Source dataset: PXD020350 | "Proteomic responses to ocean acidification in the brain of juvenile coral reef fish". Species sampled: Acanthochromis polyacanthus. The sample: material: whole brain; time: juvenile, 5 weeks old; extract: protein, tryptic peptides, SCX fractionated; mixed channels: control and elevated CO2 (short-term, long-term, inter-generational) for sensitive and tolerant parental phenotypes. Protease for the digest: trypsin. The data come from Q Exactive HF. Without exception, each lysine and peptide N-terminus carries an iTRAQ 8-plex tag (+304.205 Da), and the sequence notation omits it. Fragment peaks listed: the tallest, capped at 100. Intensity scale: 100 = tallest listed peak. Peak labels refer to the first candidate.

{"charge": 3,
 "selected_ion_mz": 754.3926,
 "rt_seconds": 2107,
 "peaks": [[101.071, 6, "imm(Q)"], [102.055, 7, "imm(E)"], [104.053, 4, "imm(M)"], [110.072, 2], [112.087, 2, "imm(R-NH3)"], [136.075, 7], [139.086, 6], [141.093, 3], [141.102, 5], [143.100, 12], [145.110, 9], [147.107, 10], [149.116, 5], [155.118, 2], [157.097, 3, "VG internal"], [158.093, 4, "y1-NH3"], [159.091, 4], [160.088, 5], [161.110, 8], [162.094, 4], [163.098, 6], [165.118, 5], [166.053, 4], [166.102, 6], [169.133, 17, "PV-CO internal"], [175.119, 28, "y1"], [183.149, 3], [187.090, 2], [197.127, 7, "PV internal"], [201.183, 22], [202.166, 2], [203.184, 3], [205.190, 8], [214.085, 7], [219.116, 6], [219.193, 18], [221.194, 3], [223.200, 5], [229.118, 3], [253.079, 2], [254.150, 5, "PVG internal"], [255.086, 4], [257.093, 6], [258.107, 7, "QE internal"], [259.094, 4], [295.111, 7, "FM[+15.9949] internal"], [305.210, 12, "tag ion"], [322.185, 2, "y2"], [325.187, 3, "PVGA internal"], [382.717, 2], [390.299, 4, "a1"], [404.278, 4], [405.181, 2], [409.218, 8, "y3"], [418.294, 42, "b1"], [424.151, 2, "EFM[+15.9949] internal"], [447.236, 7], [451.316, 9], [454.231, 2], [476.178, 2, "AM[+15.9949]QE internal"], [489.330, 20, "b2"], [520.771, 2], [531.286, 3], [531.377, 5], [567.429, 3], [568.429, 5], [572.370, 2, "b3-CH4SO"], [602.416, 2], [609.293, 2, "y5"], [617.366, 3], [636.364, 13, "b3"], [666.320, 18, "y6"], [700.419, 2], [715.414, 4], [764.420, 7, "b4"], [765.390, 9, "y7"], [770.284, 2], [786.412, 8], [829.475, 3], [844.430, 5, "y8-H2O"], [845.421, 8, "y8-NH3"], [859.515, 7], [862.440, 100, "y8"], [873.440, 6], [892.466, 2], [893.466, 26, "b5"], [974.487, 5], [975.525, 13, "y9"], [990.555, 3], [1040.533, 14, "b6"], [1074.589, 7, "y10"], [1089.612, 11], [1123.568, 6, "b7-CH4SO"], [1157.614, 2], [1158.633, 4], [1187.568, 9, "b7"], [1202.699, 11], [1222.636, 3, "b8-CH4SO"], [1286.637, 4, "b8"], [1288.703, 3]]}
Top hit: LAM[+15.9949]QEFM[+15.9949]VLPVGAESFR [high]
Mods: oxidation on M3 and oxidation on M7; Molecular formula: C94[13C]7H161N24[15N]O29S2; Theoretical neutral mass: 2260.1539 Da; Precursor mass error: +0.9 ppm; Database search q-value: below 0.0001; Observed mass: 2260.156 Da; Residues whose order the peaks leave open: A13-E14